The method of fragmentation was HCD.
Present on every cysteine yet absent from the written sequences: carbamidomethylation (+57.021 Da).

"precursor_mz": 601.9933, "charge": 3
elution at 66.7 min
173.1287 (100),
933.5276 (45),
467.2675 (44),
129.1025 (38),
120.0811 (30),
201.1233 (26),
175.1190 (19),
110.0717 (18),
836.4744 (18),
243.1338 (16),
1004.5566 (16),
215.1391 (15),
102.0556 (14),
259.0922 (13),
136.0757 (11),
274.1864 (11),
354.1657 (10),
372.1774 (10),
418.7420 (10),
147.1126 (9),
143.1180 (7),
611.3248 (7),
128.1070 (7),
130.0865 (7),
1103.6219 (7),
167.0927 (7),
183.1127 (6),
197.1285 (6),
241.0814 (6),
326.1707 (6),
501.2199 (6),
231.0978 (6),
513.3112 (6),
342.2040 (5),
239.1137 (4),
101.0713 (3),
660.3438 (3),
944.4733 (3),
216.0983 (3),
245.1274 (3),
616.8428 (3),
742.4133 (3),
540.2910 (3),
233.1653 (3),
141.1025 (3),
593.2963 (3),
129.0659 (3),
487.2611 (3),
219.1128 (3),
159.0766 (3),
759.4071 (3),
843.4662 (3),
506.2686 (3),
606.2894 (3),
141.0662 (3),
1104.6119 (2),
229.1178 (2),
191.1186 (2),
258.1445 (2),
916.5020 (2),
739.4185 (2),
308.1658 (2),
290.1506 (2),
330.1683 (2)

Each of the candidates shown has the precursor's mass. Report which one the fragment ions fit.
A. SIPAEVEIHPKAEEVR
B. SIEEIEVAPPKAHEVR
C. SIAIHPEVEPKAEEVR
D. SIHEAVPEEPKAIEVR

Candidate B, SIEEIEVAPPKAHEVR. Tally of matched b and y ions: 3 for A, 14 for B, 3 for C and 3 for D.

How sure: near certain
Annotation: 102.06: Imm-E, 110.07: Imm-H, 173.13: a2, 175.12: y1, 183.11: b2-H2O, 201.12: b2, 215.14: internal IE-CO, 229.12: internal EV, 231.10: internal EE-CO, 241.08: internal EE-H2O, 243.13: internal IE, 259.09: internal EE, 274.19: y2, 330.17: b3, 342.20: internal IEV, 354.17: internal IEE-H2O, 372.18: internal IEE, 418.74: y7²⁺, 467.27: y8²⁺, 501.22: internal EEIE, 540.29: y4, 611.32: y5, 616.84: y11²⁺, 660.34: internal PPKAHE, 739.42: y6, 836.47: y7, 916.50: y8-NH3, 933.53: y8, 1004.56: y9, 1103.62: y10